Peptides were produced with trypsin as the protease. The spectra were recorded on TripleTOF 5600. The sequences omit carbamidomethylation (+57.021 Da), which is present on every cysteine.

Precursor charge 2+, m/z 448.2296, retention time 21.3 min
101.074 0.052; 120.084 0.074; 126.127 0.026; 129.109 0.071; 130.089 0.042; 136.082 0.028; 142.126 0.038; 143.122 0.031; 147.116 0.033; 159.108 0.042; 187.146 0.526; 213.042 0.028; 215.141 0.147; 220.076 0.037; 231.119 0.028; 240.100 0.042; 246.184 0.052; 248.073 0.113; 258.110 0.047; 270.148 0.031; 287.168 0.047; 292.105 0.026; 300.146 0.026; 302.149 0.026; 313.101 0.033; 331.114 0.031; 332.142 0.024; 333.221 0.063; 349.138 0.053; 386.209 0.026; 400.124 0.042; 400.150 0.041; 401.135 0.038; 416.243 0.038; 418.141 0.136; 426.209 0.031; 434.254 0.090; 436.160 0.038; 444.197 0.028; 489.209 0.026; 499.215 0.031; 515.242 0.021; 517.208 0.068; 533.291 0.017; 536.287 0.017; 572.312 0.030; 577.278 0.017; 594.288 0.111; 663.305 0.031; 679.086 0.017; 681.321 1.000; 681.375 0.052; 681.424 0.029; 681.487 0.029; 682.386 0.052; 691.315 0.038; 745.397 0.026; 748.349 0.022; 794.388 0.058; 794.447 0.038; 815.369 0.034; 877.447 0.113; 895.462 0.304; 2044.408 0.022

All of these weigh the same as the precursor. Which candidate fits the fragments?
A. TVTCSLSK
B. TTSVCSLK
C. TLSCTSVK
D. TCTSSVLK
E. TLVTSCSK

C, which is TLSCTSVK. Ion matches (b and y): 2 for A, 0 for B, 5 for C, 0 for D and 2 for E.

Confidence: 0.98
Labelled peaks: 130.089: y1-NH3 | 187.146: a2 | 215.141: b2 | 246.184: y2 | 416.243: y4-H2O | 434.254: y4 | 444.197: b4-H2O | 594.288: y5 | 663.305: y6-H2O | 681.321: y6